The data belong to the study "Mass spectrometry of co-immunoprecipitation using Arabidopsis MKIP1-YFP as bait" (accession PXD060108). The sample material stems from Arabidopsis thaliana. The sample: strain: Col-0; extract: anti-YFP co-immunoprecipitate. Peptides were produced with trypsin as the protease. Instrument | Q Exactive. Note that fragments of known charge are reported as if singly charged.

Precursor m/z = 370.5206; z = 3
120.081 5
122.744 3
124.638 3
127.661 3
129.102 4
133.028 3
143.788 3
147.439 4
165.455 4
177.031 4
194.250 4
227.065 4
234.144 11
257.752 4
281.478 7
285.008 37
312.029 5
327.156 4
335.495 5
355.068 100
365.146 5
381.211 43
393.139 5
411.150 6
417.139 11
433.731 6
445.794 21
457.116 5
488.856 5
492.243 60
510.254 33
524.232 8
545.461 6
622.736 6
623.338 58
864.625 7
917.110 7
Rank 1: NEDKLEFSK (99%)
Calculated monoisotopic mass: 1108.5401 Da
Precursor error: -0.1 ppm
Intensity explained: 44%
Backbone bonds with an ion: 5 of 8
Neutral mass: 1108.540 Da
Interpreted peaks:
120.081 5 = imm(F)
122.744 3 = ?
124.638 3 = ?
127.661 3 = ?
129.102 4 = y1-H2O
133.028 3 = ?
143.788 3 = ?
147.439 4 = ?
165.455 4 = ?
177.031 4 = ?
194.250 4 = ?
227.065 4 = b2-NH3
234.144 11 = y2
257.752 4 = ?
281.478 7 = ?
285.008 37 = ?
312.029 5 = ?
327.156 4 = ?
335.495 5 = ?
355.068 100 = ?
365.146 5 = ?
381.211 43 = y3
393.139 5 = ?
411.150 6 = ?
417.139 11 = ?
433.731 6 = y7++
445.794 21 = ?
457.116 5 = ?
488.856 5 = ?
492.243 60 = y4-H2O
510.254 33 = y4
524.232 8 = ?
545.461 6 = ?
622.736 6 = ?
623.338 58 = y5
864.625 7 = ?
917.110 7 = ?